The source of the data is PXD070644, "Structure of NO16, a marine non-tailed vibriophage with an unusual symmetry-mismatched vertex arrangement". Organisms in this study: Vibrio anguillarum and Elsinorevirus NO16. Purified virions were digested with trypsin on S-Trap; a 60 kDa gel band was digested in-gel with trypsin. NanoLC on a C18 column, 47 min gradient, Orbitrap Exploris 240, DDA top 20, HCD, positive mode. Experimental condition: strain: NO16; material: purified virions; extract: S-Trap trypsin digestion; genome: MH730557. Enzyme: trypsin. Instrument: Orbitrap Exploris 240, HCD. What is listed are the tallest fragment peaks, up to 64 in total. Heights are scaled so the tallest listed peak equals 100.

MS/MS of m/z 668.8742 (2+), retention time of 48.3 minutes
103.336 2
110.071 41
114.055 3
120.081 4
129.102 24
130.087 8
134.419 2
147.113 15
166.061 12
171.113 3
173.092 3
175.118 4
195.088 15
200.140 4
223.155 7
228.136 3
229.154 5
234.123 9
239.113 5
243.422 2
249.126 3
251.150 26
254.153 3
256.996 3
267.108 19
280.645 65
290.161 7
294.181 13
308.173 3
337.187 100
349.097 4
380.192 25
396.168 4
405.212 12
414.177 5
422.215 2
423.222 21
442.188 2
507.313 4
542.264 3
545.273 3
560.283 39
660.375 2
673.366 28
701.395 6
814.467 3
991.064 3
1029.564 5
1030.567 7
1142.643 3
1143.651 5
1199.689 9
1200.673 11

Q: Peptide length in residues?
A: It contains 12 residues.

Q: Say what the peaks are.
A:
imm H	110.071
b2	195.088
y11	1199.689
b10-H2O	1030.567
b3-H2O	290.161
y6	701.395
y9	1029.564
y1	175.118
y7	814.467
y10	1142.643
b3	308.173
b4	422.215

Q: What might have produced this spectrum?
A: HGLNTIEGIINR (probable, 90%)

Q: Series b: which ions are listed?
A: b2, b3 and b4.

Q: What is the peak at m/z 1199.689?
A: m/z: 1199.689 | Ion: y11 | Description: the last 11 residues (GLNTIEGIINR), charge 1+